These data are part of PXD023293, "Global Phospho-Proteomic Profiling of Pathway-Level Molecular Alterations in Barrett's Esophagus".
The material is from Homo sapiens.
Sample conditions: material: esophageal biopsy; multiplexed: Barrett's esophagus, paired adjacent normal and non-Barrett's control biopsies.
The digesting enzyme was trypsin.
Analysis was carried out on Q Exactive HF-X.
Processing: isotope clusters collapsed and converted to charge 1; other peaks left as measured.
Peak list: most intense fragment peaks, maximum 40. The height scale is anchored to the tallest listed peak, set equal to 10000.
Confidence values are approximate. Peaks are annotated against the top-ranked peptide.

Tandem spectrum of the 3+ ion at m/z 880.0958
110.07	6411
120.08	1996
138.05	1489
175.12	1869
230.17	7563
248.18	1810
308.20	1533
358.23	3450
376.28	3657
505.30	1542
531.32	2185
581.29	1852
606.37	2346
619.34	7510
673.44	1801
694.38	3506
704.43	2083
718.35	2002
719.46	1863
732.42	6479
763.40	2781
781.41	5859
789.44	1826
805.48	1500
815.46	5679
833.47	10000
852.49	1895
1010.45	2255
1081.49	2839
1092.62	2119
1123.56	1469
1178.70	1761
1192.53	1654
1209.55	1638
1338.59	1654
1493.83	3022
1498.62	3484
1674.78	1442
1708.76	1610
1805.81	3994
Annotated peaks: y1 +R = 175.12, y4 +MFQ = 581.29, y5 +H = 718.35, y7 +EY = 1010.45, y8 +A = 1081.49, y9 +Q = 1209.55, y10 +E = 1338.59, y11 +C[+57.0215] = 1498.62, y13 +PI = 1708.76, y14 +P = 1805.81, b1 +[+229.1629]-Q = 358.23, b2 +F = 505.30, b3 +N = 619.34, b4 +L = 732.42, b5 +T = 833.47, y9-17 = 1192.53, b5-18 = 815.46, a4 = 704.43, a5 = 805.48, internal PPI = 308.20, immonium H = 110.07, immonium F = 120.08, tag ion = 230.17
Match: [+229.1629]-QFNLTPPIC[+57.0215]EQAEYHMFQR (prob. 0.99)
Backbone bonds with an ion: 14 of 18 | Species: Homo sapiens | Order not shown by the fragments: P7-I8, E13-Y14, M16-Q18